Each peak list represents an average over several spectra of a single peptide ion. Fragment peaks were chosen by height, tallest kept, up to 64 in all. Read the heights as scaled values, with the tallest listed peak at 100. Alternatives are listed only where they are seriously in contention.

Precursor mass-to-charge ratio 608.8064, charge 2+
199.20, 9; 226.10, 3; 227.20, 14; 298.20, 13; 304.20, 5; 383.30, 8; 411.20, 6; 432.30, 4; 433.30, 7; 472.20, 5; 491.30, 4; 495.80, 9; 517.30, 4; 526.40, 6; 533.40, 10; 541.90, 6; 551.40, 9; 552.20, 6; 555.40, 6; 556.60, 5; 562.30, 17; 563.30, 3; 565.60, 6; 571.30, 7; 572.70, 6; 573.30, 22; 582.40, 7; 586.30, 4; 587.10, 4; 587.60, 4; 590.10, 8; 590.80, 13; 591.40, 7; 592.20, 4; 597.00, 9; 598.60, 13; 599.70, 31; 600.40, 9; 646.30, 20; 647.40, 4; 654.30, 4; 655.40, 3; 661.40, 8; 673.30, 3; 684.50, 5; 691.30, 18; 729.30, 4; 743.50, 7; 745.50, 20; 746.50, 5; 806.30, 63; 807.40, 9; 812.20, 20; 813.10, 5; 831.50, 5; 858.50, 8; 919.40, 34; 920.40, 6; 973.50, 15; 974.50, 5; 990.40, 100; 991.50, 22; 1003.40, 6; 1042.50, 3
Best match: LLALDEEEER
Posterior probability: 0.99
Mods: none | Elemental formula: C51H85N13O21 | Backbone bonds with an ion: 8 of 9 | Protein match: Probable nucleolar GTP-binding protein 1 (nog1, O94659) | Position in protein: 453-462 | Protein's organism: Schizosaccharomyces pombe | Stretches of unproven order: none
Matched peaks:
199.20, 9 a2; 226.10, 3 unknown; 227.20, 14 b2; 298.20, 13 b3; 304.20, 5 y2; 383.30, 8 a4; 411.20, 6 b4; 432.30, 4 unknown; 433.30, 7 y3; 472.20, 5 unknown; 491.30, 4 unknown; 495.80, 9 y8++; 517.30, 4 unknown; 526.40, 6 b5; 533.40, 10 unknown; 541.90, 6 unknown; 551.40, 9 unknown; 552.20, 6 unknown; 555.40, 6 unknown; 556.60, 5 unknown; 562.30, 17 y4; 563.30, 3 y4 iso1; 565.60, 6 unknown; 571.30, 7 unknown; 572.70, 6 unknown; 573.30, 22 unknown; 582.40, 7 unknown; 586.30, 4 unknown; 587.10, 4 unknown; 587.60, 4 unknown; 590.10, 8 unknown; 590.80, 13 unknown; 591.40, 7 unknown; 592.20, 4 unknown; 597.00, 9 unknown; 598.60, 13 unknown; 599.70, 31 prec-H2O++; 600.40, 9 unknown; 646.30, 20 unknown; 647.40, 4 unknown; 654.30, 4 unknown; 655.40, 3 b6; 661.40, 8 unknown; 673.30, 3 y5-H2O; 684.50, 5 unknown; 691.30, 18 y5; 729.30, 4 unknown; 743.50, 7 unknown; 745.50, 20 unknown; 746.50, 5 unknown; 806.30, 63 y6; 807.40, 9 y6 iso1; 812.20, 20 unknown; 813.10, 5 unknown; 831.50, 5 unknown; 858.50, 8 unknown; 919.40, 34 y7; 920.40, 6 y7 iso1; 973.50, 15 y8-NH3; 974.50, 5 y8-NH3 iso1; 990.40, 100 y8; 991.50, 22 y8 iso1; 1003.40, 6 unknown; 1042.50, 3 b9

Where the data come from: In terms of species, the sample is from Schizosaccharomyces pombe. Fragmentation method: CID. Fragment m/z values are accurate only to about 0.5.